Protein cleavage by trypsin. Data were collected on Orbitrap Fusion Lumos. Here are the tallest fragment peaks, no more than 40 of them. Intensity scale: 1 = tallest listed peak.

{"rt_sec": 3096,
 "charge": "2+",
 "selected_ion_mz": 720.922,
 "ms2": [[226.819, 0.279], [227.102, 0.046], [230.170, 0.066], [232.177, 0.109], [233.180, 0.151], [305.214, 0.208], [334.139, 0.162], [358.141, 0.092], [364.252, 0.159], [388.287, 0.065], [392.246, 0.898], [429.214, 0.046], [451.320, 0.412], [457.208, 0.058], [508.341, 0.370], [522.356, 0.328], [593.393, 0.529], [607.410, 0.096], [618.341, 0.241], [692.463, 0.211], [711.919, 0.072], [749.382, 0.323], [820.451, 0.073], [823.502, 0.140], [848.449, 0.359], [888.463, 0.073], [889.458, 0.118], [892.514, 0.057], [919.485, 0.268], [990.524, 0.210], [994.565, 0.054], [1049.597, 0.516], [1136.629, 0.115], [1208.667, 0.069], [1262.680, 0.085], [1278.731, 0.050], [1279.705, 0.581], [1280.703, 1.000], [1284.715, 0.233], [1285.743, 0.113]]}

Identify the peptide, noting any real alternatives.
(+304.21)-SPEMVAAK(+304.21) (prob. 0.99)

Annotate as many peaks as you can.
227.102 -> int(PE), 305.214 -> tag ion, 358.141 -> int(PEM), 364.252 -> a1, 392.246 -> b1, 451.320 -> y1, 457.208 -> int(PEMV), 522.356 -> y2, 593.393 -> y3, 618.341 -> b3, 692.463 -> y4, 711.919 -> p-H2O++, 749.382 -> b4, 820.451 -> a5, 823.502 -> y5, 848.449 -> b5, 919.485 -> b6, 990.524 -> b7, 1049.597 -> y7